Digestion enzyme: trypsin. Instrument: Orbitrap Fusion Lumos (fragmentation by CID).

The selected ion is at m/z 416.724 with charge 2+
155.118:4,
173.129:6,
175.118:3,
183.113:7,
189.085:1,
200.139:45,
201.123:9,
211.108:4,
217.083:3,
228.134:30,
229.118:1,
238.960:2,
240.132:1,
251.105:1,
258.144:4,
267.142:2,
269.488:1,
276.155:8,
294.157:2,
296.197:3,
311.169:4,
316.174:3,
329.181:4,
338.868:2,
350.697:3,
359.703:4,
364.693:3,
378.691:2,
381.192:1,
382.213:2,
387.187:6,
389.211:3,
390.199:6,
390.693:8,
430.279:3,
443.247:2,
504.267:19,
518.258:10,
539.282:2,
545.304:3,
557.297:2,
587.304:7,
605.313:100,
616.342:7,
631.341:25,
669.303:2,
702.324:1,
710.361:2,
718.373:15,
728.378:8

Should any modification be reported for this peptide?
Yes (deamidation on Q5).

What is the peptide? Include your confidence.
NLTVQ[Deamidated]EK [95%]

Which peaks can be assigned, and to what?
{"276.155": "y2", "504.267": "y4", "605.313": "y5", "359.703": "y6 2+", "228.134": "b2", "329.181": "b3", "557.297": "b5", "258.144": "y2-H2O", "387.187": "y3-H2O", "587.304": "y5-H2O", "294.157": "y5-H2O 2+", "350.697": "y6-H2O 2+", "211.108": "b2-NH3", "311.169": "b3-H2O", "539.282": "b5-H2O", "669.303": "b6-NH3", "200.139": "a2", "173.129": "int. TV-CO", "183.113": "int. TV-H2O", "201.123": "int. TV", "229.118": "int. VQ[Deamidated]", "443.247": "int. LTVQ[Deamidated]"}

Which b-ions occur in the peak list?
b2, b3 and b5.